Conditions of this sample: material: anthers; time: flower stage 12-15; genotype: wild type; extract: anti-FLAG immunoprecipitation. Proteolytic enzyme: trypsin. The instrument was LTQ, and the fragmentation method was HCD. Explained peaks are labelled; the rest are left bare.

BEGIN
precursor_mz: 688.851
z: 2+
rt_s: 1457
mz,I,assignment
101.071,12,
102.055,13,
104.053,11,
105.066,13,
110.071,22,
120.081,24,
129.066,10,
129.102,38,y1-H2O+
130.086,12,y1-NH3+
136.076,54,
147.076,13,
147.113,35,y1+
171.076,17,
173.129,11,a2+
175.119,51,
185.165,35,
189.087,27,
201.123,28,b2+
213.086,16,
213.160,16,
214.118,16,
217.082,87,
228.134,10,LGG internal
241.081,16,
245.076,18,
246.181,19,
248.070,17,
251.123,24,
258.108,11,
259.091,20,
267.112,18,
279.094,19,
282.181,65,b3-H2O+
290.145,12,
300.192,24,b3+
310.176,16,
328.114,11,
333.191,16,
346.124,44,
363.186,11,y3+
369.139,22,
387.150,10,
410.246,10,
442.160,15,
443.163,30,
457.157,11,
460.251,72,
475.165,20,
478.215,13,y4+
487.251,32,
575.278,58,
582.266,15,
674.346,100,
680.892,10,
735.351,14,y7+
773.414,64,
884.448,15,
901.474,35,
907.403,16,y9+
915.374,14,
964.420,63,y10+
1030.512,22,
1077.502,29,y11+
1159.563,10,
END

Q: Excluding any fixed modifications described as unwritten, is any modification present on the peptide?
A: The answer is no.

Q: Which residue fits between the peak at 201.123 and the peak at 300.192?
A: Gap of 99.069 observed, consistent with residue mass 99.068 for valine (V).

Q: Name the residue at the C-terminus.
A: K, that is, lysine.

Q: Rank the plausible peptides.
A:
1. LSVLGGDGTVDTDK (firm)